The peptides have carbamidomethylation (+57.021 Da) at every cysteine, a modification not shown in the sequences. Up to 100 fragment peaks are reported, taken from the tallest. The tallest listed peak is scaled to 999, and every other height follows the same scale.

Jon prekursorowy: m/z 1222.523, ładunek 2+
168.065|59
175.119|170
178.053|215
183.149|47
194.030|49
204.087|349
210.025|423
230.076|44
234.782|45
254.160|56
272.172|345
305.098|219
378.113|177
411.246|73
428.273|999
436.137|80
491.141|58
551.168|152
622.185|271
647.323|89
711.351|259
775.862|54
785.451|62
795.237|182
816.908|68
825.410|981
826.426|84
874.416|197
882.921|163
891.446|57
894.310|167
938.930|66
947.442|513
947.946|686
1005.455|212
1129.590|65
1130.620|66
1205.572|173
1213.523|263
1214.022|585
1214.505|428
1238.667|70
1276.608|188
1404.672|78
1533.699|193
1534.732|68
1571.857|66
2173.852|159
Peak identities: 175.119: y1, 272.172: y2, 428.273: y3, 891.446: y7, 647.323: y11^2, 711.351: y12^2, 825.410: y14^2, 882.921: y15^2, 947.442: y16^2, 305.098: b2, 436.137: b3, 551.168: b4, 795.237: b6, 894.310: b7, 254.160: y2-H2O, 411.246: y3-NH3, 874.416: y7-NH3, 1005.455: y8-NH3, 1205.572: y10-NH3, 1276.608: y11-NH3, 1404.672: y12-NH3, 1533.699: y13-NH3, 938.930: y16-NH3^2, 1213.523: prec-H2O^2, 1214.022: prec-NH3^2, 230.076: internal-ND, 378.113: internal-MMD, 491.141: internal-MDED, 947.946: y16^2+i
Leading candidate: (ac)-MMMDEDVEQASLMSFNDRPR
Estimated confidence: 0.99
Lower-ranked matches: -
Modifications: acetylation on the N-terminus; Matched intensity: 74%; Cleavages seen: 12 of 19; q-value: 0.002; Stretches of unproven order: M1-M2, A10-M13, S14-D17

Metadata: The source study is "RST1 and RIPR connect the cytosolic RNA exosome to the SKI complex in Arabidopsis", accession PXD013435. The biological material was derived from Arabidopsis thaliana. Sample conditions: strain: Col-0; material: flower buds. Proteolytic enzyme: trypsin. Tandem mass spectra were obtained on Q Exactive.